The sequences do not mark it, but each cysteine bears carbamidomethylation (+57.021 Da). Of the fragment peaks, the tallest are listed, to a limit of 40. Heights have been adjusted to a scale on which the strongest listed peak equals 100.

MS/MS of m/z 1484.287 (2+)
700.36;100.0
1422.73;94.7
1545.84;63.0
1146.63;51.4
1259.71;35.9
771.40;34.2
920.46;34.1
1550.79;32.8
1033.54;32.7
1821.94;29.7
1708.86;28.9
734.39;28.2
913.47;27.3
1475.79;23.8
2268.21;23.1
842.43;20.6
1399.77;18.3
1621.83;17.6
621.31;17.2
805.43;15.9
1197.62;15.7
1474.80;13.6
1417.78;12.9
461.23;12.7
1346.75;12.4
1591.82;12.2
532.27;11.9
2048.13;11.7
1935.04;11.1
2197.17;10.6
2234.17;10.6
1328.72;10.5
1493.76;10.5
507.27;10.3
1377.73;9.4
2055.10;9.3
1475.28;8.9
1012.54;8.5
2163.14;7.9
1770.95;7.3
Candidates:
  ALQGHNIADLILSAGAPGAGGAVAAAPAAGGEAK [99%]
Molecular formula: C128H211N39O42 | Matched intensity: 98% | Cleavages seen: 20 of 33 | Taxon: Nematostella vectensis | Neutral mass: 2966.559 Da
Annotated peaks:
461.23 y5
507.27 b5
532.27 y6
621.31 b6
700.36 y8
734.39 b7
771.40 y9
805.43 b8
842.43 y10
913.47 y11
920.46 b9
1012.54 y12
1033.54 b10
1146.63 b11
1197.62 y15
1259.71 b12
1328.72 b13-H2O
1346.75 b13
1399.77 b14-H2O
1417.78 b14
1422.73 y18
1474.80 b15
1475.28 precursor-H2O²⁺
1475.79 precursor-H2O²⁺ M+1
1493.76 y19
1545.84 b16
1550.79 y20
1621.83 y21
1708.86 y22
1770.95 b19
1821.94 y23
1935.04 y24
2048.13 y25
2055.10 b23
2163.14 y26
2197.17 b25
2234.17 y27
2268.21 b26

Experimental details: Sample source (organism): Nematostella vectensis. The enzyme used for digestion was trypsin. Setup: Q Exactive, HCD.